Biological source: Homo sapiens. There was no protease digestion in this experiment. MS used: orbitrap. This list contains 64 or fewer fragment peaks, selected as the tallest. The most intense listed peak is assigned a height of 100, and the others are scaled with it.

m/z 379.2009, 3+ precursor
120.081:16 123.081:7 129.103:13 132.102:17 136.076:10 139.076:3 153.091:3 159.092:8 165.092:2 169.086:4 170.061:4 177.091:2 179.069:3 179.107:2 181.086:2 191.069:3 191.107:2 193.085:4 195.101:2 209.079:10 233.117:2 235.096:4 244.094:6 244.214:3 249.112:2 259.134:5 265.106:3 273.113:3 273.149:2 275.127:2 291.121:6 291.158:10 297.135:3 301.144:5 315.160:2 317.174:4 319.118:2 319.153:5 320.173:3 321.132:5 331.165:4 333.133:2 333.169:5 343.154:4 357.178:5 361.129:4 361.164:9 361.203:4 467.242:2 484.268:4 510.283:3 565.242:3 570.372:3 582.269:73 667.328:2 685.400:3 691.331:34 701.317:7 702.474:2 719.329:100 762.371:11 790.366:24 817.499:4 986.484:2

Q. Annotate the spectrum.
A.
719.329  b5
582.269  b4
691.331  a5
790.366  b6
132.102  y1
120.081  imm(F)
762.371  a6
136.076  imm(Y)
701.317  b5-H2O
565.242  b4-NH3
320.173  b2
467.242  b3
986.484  b8-H2O

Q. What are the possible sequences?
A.
- RYFDHALTL (0.99)

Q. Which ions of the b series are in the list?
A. b2, b3, b4, b5 and b6.